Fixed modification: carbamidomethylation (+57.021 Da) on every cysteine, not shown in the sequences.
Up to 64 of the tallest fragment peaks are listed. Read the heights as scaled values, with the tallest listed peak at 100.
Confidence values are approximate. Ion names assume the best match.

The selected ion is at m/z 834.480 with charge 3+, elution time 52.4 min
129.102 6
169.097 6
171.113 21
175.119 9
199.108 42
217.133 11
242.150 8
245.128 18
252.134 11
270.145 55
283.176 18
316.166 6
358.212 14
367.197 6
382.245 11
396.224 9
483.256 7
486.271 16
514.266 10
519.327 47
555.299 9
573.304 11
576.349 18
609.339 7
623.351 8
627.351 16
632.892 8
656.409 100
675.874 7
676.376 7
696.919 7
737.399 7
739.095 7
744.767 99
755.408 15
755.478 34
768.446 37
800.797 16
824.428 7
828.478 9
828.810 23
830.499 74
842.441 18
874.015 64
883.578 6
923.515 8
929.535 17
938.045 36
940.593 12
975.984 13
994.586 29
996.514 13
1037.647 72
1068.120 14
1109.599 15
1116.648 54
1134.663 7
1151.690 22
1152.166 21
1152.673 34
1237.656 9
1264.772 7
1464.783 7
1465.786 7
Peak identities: y1 +R = 175.119, y6 = 656.409, y7 +V = 755.478, y8 +K = 883.578, y9 +G = 940.593, y10 +P = 1037.647, y10 2+ = 519.327, y11 +N = 1151.690, y11 2+ = 576.349, y12 +L = 1264.772, y12 2+ = 632.892, y13 2+ +Q = 696.919, y16 2+ +PGI = 830.499, y17 2+ +S = 874.015, y18 2+ +Q = 938.045, y19 2+ +L = 994.586, y20 2+ +F = 1068.120, y21 2+ +P = 1116.648, y21 3+ = 744.767, y22 2+ +A = 1152.166, y22 3+ = 768.446, y23 3+ +P = 800.797, b2 +TP = 199.108, b3 +A = 270.145, b4 +P = 367.197, b5 +F = 514.266, b6 +L = 627.351, b7 +Q = 755.408, b8 +S = 842.441, b10 +PG = 996.514, b11 +I = 1109.599, b12 +Q = 1237.656, b14 +LN = 1464.783, b18 2+ = 923.515, y11-NH3 = 1134.663, y18-NH3 2+ = 929.535, b3-H2O = 252.134, b6-H2O = 609.339, b7-H2O = 737.399, b8-H2O = 824.428, a2 = 171.113, a3 = 242.150, a5 = 486.271, parent-H2O 3+ = 828.478, parent-NH3 3+ = 828.810, int. PA = 169.097, int. PF-CO = 217.133, int. PF = 245.128, int. PGK = 283.176, int. APF = 316.166, int. PFL = 358.212, int. PGKV = 382.245, int. PGIQ = 396.224, int. PFLQS = 573.304, int. PGIQLN = 623.351, y22 2+ 13C = 1152.673, b14 13C = 1465.786
Assignment: TPAPFLQSPGIQLNPGKVPASLLR
Confidence: 85%
Alternative assignments: PTAPFLQSPGIQLNPGKVPASLLR (15%)
The peaks leave doubt about the order of one residue pair.
PTMs: none
Matched intensity: 96%
Cleavages seen: 18 of 23
Measured neutral mass: 2500.418 Da
Residues whose order the peaks leave open: P9-G10, P19-L23

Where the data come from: The sample: run type: standard. The experiment used HCD for fragmentation. Source: synthetic peptides.